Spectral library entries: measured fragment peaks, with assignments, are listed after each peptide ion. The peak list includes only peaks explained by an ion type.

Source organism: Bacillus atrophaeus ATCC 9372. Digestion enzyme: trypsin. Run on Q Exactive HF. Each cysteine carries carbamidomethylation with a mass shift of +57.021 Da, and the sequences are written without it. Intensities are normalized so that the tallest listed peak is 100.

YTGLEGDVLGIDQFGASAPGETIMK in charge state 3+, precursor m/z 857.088
205.097 5 FG internal
244.093 16 DQ internal
265.117 4 b2
278.154 7 y2
284.123 8 PGE internal
286.141 5 GID internal
304.130 6 b3-H2O
388.204 14 y7 2+
391.236 4 y3
492.286 10 y4
498.255 8 PGETI internal
564.271 6 b5
678.353 6 y6
736.314 5 b7
757.397 6 y7-H2O
775.402 100 y7
817.373 9 b8-H2O
835.382 12 b8
846.440 25 y8
930.451 8 b9-H2O
933.473 35 y9
948.469 14 b9
987.483 7 b10-H2O
1004.508 14 y10
1005.492 26 b10
1061.530 47 y11
1100.567 6 b11-H2O
1118.571 9 b11
1208.597 13 y12
1233.591 5 b12
1361.659 10 b13
Confidence: 99%